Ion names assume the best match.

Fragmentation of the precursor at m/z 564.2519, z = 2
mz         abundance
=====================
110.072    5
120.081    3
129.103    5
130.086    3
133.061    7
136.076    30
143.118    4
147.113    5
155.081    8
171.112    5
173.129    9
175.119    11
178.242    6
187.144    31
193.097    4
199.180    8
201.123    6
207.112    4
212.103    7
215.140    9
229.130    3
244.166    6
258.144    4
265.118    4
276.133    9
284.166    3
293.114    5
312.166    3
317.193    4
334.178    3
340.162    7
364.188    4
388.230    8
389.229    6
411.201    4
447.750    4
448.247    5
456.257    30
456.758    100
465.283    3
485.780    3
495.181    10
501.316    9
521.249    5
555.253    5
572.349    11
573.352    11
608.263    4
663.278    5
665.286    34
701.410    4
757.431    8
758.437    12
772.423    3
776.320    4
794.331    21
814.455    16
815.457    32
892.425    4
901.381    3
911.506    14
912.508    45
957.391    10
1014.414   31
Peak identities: 175.119 is y1 +R, 495.181 is y3 +C[Carbamidomethyl]C[Carbamidomethyl], 608.263 is y4 +I, 665.286 is y5 +G, 794.331 is y6 +E, 957.391 is y7 +Y, 1014.414 is y8 +G, 171.112 is b2 +IG, 334.178 is b3 +Y, 776.320 is y6-H2O, 143.118 is a2, 555.253 is p-H2O++, 136.076 is immonium Y
Candidates:
#1 IGYEGIC[Carbamidomethyl]C[Carbamidomethyl]R (confidence 0.99)
Mods: carbamidomethylation on C7 and carbamidomethylation on C8 | Explained intensity: 25% | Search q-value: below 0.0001 | Residues the ladder does not order: none

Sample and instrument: This sample is of Moorella thermoacetica ATCC 39073 origin. Sample conditions: strain: ATCC 39073. Enzyme used for proteolysis: trypsin. Fragmentation was carried out by HCD, with Orbitrap Fusion Lumos as the instrument.